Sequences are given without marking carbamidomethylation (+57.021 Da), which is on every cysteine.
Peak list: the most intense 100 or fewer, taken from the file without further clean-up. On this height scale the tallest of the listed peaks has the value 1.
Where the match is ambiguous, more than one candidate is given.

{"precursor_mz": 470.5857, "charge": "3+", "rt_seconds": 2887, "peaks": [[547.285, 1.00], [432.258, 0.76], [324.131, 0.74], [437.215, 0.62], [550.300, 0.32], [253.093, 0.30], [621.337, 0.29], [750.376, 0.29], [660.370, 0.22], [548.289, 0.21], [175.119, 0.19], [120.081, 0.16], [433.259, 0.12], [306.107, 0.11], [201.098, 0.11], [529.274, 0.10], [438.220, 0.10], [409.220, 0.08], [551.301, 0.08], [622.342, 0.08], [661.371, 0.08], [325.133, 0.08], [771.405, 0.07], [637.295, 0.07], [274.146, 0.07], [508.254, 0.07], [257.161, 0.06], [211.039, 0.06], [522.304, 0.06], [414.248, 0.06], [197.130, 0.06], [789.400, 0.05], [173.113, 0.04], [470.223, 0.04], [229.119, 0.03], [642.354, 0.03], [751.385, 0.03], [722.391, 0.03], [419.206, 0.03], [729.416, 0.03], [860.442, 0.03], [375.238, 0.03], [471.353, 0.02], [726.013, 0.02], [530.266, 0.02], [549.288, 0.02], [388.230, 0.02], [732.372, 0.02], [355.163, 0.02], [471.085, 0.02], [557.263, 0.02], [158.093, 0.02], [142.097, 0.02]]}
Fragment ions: 175.119 (y1); 375.238 (y3); 432.258 (y4); 547.285 (y5); 274.146 (y5++); 660.370 (y6); 860.442 (y8); 253.093 (b2); 324.131 (b3); 437.215 (b4); 550.300 (b5); 621.337 (b6); 750.376 (b7); 158.093 (y1-NH3); 257.161 (y2-NH3); 414.248 (y4-H2O); 529.274 (y5-H2O); 642.354 (y6-H2O); 771.405 (y7-H2O); 419.206 (b4-H2O); 732.372 (b7-H2O); 409.220 (a4); 522.304 (a5); 229.119 (internal-ID); 325.133 (b3 isotope); 433.259 (y4 isotope); 438.220 (b4 isotope); 548.289 (y5 isotope); 549.288 (y5 2nd isotope); 551.301 (b5 isotope); 622.342 (b6 isotope); 661.371 (y6 isotope); 751.385 (b7 isotope)
Proposed peptide: DHAIIAEIDGTVR (confident, 99%)
PTMs: none
Calculated mass: 1408.7310 Da
Error: +3.0 ppm
Explained intensity: 86%
Backbone bonds with an ion: 10 of 12
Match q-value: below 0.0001
From protein: DNA-directed RNA polymerase subunit beta' (rpoC, Q57CP9)
Position in protein: 1146-1158
Species: Brucella abortus
Neutral mass: 1408.735 Da
Order taken from the database: D1-H2, T11-V12

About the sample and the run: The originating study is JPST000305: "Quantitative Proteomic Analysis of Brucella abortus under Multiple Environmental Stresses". Sampled organism(s): Brucella abortus. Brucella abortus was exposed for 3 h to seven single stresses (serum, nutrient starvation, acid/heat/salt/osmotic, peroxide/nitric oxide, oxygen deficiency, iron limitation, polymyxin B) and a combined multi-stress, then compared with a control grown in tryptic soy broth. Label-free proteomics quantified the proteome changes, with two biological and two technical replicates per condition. Proteins were cut into peptides with trypsin. For these measurements the instrument was Q Exactive.